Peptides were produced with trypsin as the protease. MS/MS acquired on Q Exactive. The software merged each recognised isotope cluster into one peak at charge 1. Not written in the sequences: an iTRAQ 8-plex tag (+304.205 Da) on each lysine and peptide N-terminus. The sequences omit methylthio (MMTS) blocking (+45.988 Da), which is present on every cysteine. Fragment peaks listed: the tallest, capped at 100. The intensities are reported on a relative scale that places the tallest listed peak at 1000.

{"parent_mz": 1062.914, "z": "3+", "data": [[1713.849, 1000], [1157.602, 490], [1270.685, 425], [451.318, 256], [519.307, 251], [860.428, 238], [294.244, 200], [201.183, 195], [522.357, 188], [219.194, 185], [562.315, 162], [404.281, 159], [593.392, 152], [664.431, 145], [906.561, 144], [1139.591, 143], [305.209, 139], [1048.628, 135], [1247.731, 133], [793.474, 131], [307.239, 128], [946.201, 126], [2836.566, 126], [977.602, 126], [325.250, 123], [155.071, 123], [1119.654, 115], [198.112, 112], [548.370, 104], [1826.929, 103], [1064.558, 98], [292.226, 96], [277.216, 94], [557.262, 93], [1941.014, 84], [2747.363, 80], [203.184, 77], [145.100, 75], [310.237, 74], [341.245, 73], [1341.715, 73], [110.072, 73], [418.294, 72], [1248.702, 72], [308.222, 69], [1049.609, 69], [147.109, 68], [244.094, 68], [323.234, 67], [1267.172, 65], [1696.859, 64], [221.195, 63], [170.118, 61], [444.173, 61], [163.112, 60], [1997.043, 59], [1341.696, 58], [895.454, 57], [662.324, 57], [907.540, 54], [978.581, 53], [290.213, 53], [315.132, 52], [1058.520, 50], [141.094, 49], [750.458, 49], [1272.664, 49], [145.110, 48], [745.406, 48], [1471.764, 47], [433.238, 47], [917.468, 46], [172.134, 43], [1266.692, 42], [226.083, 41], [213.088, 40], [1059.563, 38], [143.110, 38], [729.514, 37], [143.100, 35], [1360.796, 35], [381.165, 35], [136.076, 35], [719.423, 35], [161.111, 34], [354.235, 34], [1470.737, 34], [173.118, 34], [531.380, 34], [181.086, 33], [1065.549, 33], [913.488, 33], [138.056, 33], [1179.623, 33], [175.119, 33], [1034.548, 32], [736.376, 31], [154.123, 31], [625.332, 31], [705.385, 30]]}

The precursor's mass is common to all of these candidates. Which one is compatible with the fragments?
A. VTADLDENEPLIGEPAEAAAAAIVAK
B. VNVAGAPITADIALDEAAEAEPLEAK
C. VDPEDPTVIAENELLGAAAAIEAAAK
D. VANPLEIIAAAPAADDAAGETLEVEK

C
How many b and y ions does each candidate match? 5 for A, 3 for B, 22 for C and 2 for D.

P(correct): 0.99
Annotated peaks: internal DP at 213.088; internal EN-H2O at 226.083; internal EN at 244.094; internal AEN at 315.132; b1 at 404.281; internal AENE at 444.173; y1 at 451.318; b2 at 519.307; y2 at 522.357; y3 at 593.392; y4 at 664.431; b4 at 745.406; y5 at 793.474; b5 at 860.428; y6 at 906.561; y7 at 977.602; y8 at 1048.628; b7 at 1058.520; y9 at 1119.654; b8-H2O at 1139.591; b8 at 1157.602; y11 at 1247.731; b9 at 1270.685; b10 at 1341.715; y12 at 1360.796; b13 at 1713.849; b14 at 1826.929; b16 at 1997.043